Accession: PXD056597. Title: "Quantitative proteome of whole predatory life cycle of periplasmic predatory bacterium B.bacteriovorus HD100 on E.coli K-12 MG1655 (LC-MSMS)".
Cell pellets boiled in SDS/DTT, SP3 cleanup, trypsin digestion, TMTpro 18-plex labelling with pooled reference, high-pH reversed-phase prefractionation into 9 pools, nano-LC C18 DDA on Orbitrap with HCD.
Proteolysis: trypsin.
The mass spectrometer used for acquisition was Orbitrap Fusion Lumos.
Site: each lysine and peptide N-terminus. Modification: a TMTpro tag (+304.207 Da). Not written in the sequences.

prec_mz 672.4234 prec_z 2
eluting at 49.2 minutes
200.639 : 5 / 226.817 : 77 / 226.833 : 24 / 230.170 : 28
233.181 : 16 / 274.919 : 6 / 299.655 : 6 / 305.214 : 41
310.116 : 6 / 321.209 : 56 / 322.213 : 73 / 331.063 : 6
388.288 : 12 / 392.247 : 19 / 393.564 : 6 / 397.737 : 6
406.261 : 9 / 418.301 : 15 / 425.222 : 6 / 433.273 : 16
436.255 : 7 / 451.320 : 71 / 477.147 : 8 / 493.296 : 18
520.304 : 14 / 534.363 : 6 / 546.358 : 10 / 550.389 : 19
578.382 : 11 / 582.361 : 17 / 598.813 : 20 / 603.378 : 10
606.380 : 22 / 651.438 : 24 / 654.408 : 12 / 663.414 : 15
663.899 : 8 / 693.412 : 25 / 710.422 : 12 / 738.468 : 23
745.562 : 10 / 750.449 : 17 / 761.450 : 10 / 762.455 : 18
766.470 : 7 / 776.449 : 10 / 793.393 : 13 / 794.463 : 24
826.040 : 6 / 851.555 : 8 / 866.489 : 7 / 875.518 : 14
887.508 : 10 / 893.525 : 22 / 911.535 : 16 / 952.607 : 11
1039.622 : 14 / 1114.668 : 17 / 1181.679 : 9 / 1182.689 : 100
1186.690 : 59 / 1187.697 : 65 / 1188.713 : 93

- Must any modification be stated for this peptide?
  No.

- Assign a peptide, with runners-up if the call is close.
  STLSTVK, firm, 99%

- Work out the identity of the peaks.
  intact tag at 305.214, b1 at 392.247, y1 at 451.320, b2 at 493.296, y2 at 550.389, a3 at 578.382, b3 at 606.380, y3 at 651.438, parent-H2O++ at 663.414, b4 at 693.412, y4 at 738.468, a5 at 766.470, b5-H2O at 776.449, b5 at 794.463, y5 at 851.555, b6-H2O at 875.518, b6 at 893.525, y6 at 952.607